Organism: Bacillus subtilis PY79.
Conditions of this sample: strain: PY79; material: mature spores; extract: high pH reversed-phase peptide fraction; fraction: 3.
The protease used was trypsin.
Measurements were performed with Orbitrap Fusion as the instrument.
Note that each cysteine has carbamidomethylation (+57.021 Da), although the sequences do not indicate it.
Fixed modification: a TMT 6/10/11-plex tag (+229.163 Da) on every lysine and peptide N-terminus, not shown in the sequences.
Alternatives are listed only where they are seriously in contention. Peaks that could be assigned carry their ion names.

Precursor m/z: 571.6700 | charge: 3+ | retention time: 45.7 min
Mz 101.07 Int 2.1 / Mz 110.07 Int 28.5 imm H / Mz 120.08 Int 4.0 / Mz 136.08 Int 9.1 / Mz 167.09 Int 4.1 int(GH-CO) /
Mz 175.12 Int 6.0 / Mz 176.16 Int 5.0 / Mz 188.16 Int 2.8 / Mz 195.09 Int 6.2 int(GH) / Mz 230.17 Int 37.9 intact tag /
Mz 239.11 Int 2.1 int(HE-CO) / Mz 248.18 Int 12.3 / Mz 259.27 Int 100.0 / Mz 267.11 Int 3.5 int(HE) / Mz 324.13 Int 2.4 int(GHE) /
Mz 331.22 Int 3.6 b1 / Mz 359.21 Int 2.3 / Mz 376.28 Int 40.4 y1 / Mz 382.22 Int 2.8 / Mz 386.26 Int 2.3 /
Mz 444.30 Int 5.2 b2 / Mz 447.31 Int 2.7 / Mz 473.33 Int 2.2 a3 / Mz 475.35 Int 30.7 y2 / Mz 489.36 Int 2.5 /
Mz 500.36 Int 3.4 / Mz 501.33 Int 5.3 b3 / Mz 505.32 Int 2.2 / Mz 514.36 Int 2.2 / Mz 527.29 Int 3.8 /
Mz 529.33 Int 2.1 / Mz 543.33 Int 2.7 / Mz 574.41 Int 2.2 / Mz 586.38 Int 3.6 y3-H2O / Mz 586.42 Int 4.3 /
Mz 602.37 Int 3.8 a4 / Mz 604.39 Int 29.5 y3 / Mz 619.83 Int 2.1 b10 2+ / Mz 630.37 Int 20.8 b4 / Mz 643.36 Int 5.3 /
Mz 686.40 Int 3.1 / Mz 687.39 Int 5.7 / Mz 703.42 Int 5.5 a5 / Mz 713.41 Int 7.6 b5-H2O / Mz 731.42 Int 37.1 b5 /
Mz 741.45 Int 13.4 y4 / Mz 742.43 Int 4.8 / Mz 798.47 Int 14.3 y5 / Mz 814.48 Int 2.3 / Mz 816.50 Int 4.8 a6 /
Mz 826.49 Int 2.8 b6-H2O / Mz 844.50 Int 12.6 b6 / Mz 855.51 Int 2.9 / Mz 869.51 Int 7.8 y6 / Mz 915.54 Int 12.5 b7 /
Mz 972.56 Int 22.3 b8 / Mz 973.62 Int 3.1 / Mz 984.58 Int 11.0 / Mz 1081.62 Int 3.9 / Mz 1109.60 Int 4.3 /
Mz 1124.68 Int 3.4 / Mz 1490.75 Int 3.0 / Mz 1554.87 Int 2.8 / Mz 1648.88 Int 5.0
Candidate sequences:
1. TLGETIAGHEVK, probability 99%
Modified residues: only the fixed ones
Elemental formula: C70[13C]8H131N17[15N]2O23
Monoisotopic mass: 1711.9874 Da
Precursor error: +0.4 ppm
Explained intensity: 61%
Backbone bonds with an ion: 11 of 11
Residues the ladder does not order: none